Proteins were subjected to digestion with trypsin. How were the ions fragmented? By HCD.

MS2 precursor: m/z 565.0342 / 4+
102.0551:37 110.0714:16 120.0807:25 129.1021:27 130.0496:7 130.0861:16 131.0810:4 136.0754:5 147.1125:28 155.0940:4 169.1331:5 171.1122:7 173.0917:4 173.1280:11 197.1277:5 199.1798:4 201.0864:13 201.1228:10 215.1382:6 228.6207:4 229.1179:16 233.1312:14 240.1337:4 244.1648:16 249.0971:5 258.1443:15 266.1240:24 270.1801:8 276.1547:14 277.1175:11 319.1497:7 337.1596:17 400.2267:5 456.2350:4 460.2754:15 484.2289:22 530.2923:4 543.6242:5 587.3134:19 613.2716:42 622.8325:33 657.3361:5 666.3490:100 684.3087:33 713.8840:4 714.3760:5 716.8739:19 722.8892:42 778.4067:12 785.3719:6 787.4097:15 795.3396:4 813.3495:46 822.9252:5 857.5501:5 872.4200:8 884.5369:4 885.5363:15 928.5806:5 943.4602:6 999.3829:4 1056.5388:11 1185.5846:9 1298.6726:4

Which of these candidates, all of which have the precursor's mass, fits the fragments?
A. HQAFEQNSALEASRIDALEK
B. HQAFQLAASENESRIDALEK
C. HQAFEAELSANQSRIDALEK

C
The matched b and y ions number 9 for A, 7 for B and 17 for C.

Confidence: high, 99%
Fragment assignments: y1 +K at 147.11, y2 +E at 276.15, y4 +AL at 460.28, y9^2+ at 530.29, y10^2+ +N at 587.31, y11^2+ +A at 622.83, y12^2+ +S at 666.35, y13^2+ +L at 722.89, y14^2+ +E at 787.41, y15^2+ +A at 822.93, b2 +HQ at 266.12, b3 +A at 337.16, b4 +F at 484.23, b5 +E at 613.27, b6 +A at 684.31, b7 +E at 813.35, b14^2+ at 785.37, y1-18 at 129.10, y1-17 at 130.09, y2-18 at 258.14, y12-18^2+ at 657.34, y13-18^2+ at 713.88, y13-17^2+ at 714.38, y14-18^2+ at 778.41, b2-17 at 249.10, b3-18 at 319.15, b7-18 at 795.34, a4 at 456.24, internal EA-28 at 173.09, internal LS-28 at 173.13, internal EA at 201.09, internal LS at 201.12, internal ID at 229.12, internal FE at 277.12, immonium E at 102.06, immonium H at 110.07, immonium F at 120.08